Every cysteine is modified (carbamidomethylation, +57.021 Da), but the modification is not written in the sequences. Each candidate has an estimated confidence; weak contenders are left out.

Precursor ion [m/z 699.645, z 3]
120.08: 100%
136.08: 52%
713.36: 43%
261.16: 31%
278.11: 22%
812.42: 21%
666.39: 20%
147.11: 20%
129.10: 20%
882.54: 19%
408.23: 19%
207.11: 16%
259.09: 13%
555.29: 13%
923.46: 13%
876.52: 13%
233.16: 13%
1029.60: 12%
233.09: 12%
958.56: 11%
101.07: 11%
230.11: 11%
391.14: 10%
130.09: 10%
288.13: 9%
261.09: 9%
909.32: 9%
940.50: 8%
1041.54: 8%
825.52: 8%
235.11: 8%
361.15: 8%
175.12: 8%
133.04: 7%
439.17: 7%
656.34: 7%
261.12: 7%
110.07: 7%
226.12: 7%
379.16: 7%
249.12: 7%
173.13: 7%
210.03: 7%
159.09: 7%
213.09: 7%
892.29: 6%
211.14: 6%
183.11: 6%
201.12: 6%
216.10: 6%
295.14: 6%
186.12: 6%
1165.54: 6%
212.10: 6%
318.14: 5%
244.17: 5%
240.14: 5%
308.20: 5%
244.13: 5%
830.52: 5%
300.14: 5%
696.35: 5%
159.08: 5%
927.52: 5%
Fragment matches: 101.07 is imm Q, 120.08 is imm F, 129.10 is y1-H2O+, 130.09 is y1-NH3+, 136.08 is imm Y, 147.11 is y1+, 159.08 is internal GT, 212.10 is internal TQ-H2O, 216.10 is internal NT, 230.11 is internal TQ, 244.13 is y2-NH3+, 249.12 is internal FT, 261.09 is b2-NH3+, 261.16 is y2+, 278.11 is b2+, 295.14 is internal FF, 361.15 is b3-H2O+, 379.16 is b3+, 408.23 is y3+, 555.29 is y4+, 656.34 is y5+, 696.35 is y6-NH3+, 713.36 is y6+, 812.42 is y7+, 892.29 is b8-NH3+, 909.32 is b8+, 923.46 is y8-NH3+, 940.50 is y8+, 1041.54 is y9+
Interpretation: YNTADDDNFTQVGTFFNK
Posterior probability: 0.99
Mods: none | Formula: C93H129N23O33 | Calculated monoisotopic mass: 2095.9123 Da | Explained intensity: 62% | Cleavages seen: 12 of 17 | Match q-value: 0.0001 | From protein: Catalase (DPMN_042143, A0A9D4HWP6) | Position in protein: 430-447 | Observed mass: 2095.913 Da

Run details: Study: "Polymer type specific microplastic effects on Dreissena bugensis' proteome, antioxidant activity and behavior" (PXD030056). This sample is of Dreissena rostriformis bugensis origin. Recorded for this sample: material: digestive gland. Enzyme: trypsin. Which instrument? Q Exactive HF-X.